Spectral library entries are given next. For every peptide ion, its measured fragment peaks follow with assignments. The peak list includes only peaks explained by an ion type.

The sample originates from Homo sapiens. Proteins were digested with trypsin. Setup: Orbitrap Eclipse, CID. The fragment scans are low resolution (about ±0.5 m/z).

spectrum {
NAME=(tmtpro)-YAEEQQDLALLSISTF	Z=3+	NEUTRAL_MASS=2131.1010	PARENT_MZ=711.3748
│ MZ │ abundance │ assignment │
│ 790.06 │ 100 │ b11 2+ │
│ 676.97 │ 71 │ b9 2+ │
│ 733.52 │ 63 │ b10 2+ │
│ 880.96 │ 47 │ b13-H2O 2+ │
│ 833.54 │ 46 │ b12 2+ │
│ 975.18 │ 40 │ b15-H2O 2+ │
│ 641.46 │ 36 │ b8 2+ │
│ 933.67 │ 26 │ b14 2+ │
│ 584.87 │ 24 │ b7 2+ │
│ 554.29 │ 22 │ y5 │
│ 824.63 │ 18 │ b12-H2O 2+ │
│ 667.43 │ 17 │ y6 │
│ 890.09 │ 13 │ b13 2+ │
│ 780.53 │ 9 │ y7 │
│ 527.35 │ 9 │ b6 2+ │
│ 851.53 │ 9 │ y8 │
│ 797.44 │ 7 │ b4 │
│ 354.19 │ 6 │ y3 │
│ 984.21 │ 5 │ b15 2+ │
│ 536.31 │ 5 │ y5-H2O │
│ 467.21 │ 5 │ y4 │
│ 555.26 │ 5 │ y5 isotope │
│ 267.19 │ 4 │ y2 │
│ 781.55 │ 4 │ y7 isotope │
│ 539.27 │ 3 │ b2 │
}
Conf.: 99%

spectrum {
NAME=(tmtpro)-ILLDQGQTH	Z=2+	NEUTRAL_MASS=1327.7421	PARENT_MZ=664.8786
│ MZ │ abundance │ assignment │
│ 759.45 │ 100 │ b4 │
│ 1173.59 │ 75 │ b8 │
│ 644.29 │ 69 │ b3 │
│ 655.98 │ 60 │ precursor-H2O 2+ │
│ 553.21 │ 51 │ y5-NH3 │
│ 1072.57 │ 40 │ b7 │
│ 1174.56 │ 28 │ b8 isotope │
│ 570.22 │ 27 │ y5 │
│ 418.28 │ 21 │ b1 │
│ 887.54 │ 21 │ b5 │
│ 760.40 │ 20 │ b4 isotope │
│ 552.26 │ 18 │ y5-H2O │
│ 911.44 │ 18 │ y8 │
│ 1155.60 │ 15 │ b8-H2O │
│ 531.32 │ 13 │ b2 │
│ 1073.61 │ 10 │ b7 isotope │
│ 944.52 │ 10 │ b6 │
│ 645.10 │ 9 │ b3 isotope │
│ 442.13 │ 8 │ y4 │
│ 257.23 │ 7 │ y2 │
}
Conf.: 99%

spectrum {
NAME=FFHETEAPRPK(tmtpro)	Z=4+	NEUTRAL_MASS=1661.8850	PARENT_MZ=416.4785
│ MZ │ abundance │ assignment │
│ 401.37 │ 100 │ y4 2+ │
│ 506.08 │ 63 │ y10 3+ │
│ 436.83 │ 47 │ y5 2+ │
│ 500.18 │ 27 │ y10-H2O 3+ or y10-NH3 3+ │
│ 501.48 │ 22 │ y6 2+ │
│ 457.02 │ 13 │ y9 3+ │
│ 396.32 │ 11 │ b6 2+ │
│ 432.01 │ 11 │ b3 │
│ 451.09 │ 10 │ y1 │
│ 551.89 │ 6 │ y7 2+ │
│ 791.32 │ 4 │ b6 │
│ 616.22 │ 4 │ y8 2+ │
│ 662.29 │ 2 │ b5 │
│ 792.37 │ 1 │ b6 isotope │
}
Conf.: 99%